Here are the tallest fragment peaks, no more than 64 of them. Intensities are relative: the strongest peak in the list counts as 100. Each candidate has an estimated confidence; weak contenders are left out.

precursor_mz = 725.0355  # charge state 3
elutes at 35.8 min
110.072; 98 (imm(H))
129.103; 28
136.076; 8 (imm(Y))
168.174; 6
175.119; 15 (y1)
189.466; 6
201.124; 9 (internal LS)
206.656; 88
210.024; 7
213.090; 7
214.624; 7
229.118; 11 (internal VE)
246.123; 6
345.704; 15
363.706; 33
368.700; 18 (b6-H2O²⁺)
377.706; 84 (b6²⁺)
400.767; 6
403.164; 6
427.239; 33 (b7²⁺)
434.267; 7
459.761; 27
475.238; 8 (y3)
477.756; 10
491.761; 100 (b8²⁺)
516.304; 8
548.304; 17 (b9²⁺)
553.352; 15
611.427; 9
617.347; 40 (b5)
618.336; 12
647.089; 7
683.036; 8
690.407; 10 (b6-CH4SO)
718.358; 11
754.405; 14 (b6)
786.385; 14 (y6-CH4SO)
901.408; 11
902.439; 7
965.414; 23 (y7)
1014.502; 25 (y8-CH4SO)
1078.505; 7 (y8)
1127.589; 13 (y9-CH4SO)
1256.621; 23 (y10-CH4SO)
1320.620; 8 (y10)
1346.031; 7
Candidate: RM[Oxidation]LLSHVELIDDIM[Oxidation]HYR (near certain)
Mods: oxidation on M2 and oxidation on M14
Monoisotopic mass: 2172.0820 Da
Explained intensity: 62%
Protein: DNA-directed RNA polymerase subunit Rpo10 (rpo10, P60292)
Observed mass: 2172.085 Da

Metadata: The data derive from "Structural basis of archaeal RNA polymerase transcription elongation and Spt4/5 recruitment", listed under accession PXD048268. Organism of origin: Pyrococcus furiosus. The sample: material: His-tag affinity eluate from cell lysate; genotype: His-tagged rpoD (RNA polymerase subunit D); treatment: pulldown bait: His-tagged RNA polymerase; time: 12 hours growth; medium: half-strength SME with yeast extract, peptone, pyruvate; setting: 95 °C, anaerobic. Protease for the digest: trypsin. The mass spectrometer used for acquisition was Q Exactive HF.